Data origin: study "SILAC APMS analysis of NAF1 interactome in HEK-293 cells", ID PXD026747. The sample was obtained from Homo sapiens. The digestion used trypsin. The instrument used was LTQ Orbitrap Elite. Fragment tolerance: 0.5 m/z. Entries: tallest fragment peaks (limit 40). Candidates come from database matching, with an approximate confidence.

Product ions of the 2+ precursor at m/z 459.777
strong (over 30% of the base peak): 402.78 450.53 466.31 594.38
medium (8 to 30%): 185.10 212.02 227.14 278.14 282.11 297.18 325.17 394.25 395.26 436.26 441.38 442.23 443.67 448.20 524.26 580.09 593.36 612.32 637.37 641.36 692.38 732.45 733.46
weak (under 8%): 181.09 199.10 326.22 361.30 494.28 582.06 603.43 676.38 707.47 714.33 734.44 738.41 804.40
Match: GGPLQALTR[Label:13C(6)]
Confidence in the match: 99%
PTMs: a heavy SILAC label on R9
Chemical formula: C33[13C]6H69N13O12
Monoisotopic mass: 917.5390 Da
Explained intensity: 62%
Backbone bonds with an ion: 7 of 8
From protein: Lamina-associated polypeptide 2, isoforms beta/gamma (TMPO, P42167)
Residues: 240-248
Organism: Homo sapiens
Neutral mass: 917.539 Da
Peaks accounted for:
y1	181.09
y2	282.11
y3	395.26
y4	466.31
y5	594.38
y6	707.47
y7	804.40
y7(2+)	402.78
b3	212.02
b4	325.17
b6	524.26
b7	637.37
b8	738.41
b5-NH3	436.26
a4	297.18
p-H2O(2+)	450.53